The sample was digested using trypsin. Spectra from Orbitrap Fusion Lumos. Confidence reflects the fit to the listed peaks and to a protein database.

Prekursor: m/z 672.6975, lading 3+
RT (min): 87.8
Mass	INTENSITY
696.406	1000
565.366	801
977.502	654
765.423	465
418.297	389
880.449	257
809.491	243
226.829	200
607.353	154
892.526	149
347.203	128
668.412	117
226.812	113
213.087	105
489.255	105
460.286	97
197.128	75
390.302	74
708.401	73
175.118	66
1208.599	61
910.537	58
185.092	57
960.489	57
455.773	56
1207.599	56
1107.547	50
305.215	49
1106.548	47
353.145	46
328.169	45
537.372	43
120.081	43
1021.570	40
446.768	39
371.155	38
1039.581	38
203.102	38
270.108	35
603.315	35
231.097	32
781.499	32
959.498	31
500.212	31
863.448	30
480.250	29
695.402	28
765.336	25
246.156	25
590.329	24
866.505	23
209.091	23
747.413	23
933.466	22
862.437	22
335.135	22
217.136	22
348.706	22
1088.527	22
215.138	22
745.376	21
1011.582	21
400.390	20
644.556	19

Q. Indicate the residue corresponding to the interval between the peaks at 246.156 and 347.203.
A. gap=101.047; residue=threonine (T); residue mass=101.048

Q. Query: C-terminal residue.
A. The residue is arginine (R).

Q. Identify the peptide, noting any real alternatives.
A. (+304.21)-IFMITEPDGTFITAR
Conf.: 99%

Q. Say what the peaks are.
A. y1 at 175.118 | y2 at 246.156 | y3 at 347.203 | y4 at 460.286 | y5 at 607.353 | y6 at 708.401 | y7 at 765.423 | y8 at 880.449 | y9 at 977.502 | y9++ at 489.255 | y10 at 1106.548 | y11 at 1207.599 | b1 at 418.297 | b2 at 565.366 | b3 at 696.406 | b4 at 809.491 | b5 at 910.537 | b6 at 1039.581 | y5-NH3 at 590.329 | y7-H2O at 747.413 | y8-H2O at 862.437 | y9-H2O at 959.498 | y9-H2O++ at 480.250 | y10-H2O at 1088.527 | b5-H2O at 892.526 | b6-H2O at 1021.570 | a1 at 390.302 | a2 at 537.372 | a3 at 668.412 | a4 at 781.499 | a6 at 1011.582 | int PD-CO at 185.092 | int IT-H2O at 197.128 | int TE-CO at 203.102 | int PD at 213.087 | int IT at 215.138 | int TE at 231.097 | int PDG at 270.108 | int PDGT at 371.155 | Imm-F at 120.081 | intact tag at 305.215 | y10 isotope at 1107.547 | y11 isotope at 1208.599

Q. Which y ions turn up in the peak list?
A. y1, y2, y3, y4, y5, y6, y7, y8, y9, y10 and y11.

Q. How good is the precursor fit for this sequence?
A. Expected m/z 672.6980; deviation -0.8 ppm.

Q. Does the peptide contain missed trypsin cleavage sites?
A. The peptide contains none.

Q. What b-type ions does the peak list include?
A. b1, b2, b3, b4, b5 and b6.